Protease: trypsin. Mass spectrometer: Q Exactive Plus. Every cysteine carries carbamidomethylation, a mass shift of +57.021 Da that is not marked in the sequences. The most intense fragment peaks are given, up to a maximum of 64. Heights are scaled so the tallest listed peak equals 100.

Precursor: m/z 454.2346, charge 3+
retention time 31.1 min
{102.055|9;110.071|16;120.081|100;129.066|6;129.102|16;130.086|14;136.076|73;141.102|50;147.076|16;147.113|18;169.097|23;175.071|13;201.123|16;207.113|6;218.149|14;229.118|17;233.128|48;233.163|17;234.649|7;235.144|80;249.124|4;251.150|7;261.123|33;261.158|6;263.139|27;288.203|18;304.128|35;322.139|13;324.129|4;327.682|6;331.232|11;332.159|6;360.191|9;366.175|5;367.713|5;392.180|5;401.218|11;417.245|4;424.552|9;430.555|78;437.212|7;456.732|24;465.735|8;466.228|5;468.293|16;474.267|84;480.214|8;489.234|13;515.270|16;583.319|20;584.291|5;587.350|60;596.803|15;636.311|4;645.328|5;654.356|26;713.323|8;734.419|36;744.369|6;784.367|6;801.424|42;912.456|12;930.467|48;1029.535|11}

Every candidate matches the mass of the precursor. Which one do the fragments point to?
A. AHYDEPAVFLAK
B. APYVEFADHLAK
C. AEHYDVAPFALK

(B)
The matched b and y ions number 4 for A, 18 for B and 3 for C.

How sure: confident
Peaks accounted for:
102.055,imm. E
110.071,imm. H
120.081,imm. F
129.102,y1-H2O
130.086,y1-NH3
136.076,imm. Y
141.102,a2
147.113,y1
169.097,b2
201.123,y2-NH3
218.149,y2
229.118,internal-VE
233.128,internal-PY-CO
234.649,y4++
235.144,internal-YV-CO
251.150,internal-HL
261.123,internal-PY
263.139,internal-YV
324.129,internal-ADH
327.682,y6++
331.232,y3
332.159,b3
360.191,internal-PYV
366.175,internal-DHL
392.180,internal-YVE
401.218,y7++
430.555,y11+++
437.212,internal-ADHL
456.732,y8-H2O++
465.735,y8++
468.293,y4
489.234,internal-PYVE
515.270,y9++
583.319,y5
596.803,y10++
645.328,y11++
654.356,y6
801.424,y7
912.456,y8-H2O
930.467,y8
1029.535,y9